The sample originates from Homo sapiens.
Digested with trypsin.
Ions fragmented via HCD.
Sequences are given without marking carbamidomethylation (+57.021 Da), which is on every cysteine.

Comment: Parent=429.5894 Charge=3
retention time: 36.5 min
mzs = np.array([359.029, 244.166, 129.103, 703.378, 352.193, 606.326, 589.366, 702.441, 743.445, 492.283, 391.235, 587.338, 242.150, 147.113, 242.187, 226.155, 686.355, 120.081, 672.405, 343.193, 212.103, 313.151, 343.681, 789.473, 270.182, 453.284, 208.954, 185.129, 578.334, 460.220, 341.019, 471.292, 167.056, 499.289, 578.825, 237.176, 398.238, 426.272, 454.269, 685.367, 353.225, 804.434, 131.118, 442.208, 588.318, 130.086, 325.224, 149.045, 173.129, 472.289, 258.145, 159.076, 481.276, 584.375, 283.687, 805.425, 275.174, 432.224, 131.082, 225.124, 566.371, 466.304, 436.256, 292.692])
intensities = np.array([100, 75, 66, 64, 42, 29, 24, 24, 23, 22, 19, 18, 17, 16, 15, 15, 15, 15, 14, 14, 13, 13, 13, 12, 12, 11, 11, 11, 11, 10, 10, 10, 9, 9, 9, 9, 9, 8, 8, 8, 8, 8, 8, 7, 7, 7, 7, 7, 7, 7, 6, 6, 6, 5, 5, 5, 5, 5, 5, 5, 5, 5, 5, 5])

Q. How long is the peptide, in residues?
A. 11 amino acid residues.

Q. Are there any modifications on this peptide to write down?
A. None.

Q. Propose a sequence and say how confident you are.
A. IKLQTPNTFPK - near certain

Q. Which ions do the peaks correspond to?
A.
y2+	244.166
y1-H2O+	129.103
y6+	703.378
y6++	352.193
y5+	606.326
y4+	492.283
y3+	391.235
y10++	587.338
int. LQ	242.150
y1+	147.113
b2+	242.187
y2-H2O+	226.155
y6-NH3+	686.355
Imm-F	120.081
int. PN	212.103
int. TPN	313.151
y6-NH3++	343.681
y10-H2O++	578.334
int. PNTF	460.220
int. KLQT	471.292
y10-NH3++	578.825
b7++	398.238
y6-H2O+	685.367
y7+	804.434
y5-H2O+	588.318
y1-NH3+	130.086
b5+	584.375
b5-H2O++	283.687
b5-H2O+	566.371
b4-NH3+	466.304
b5++	292.692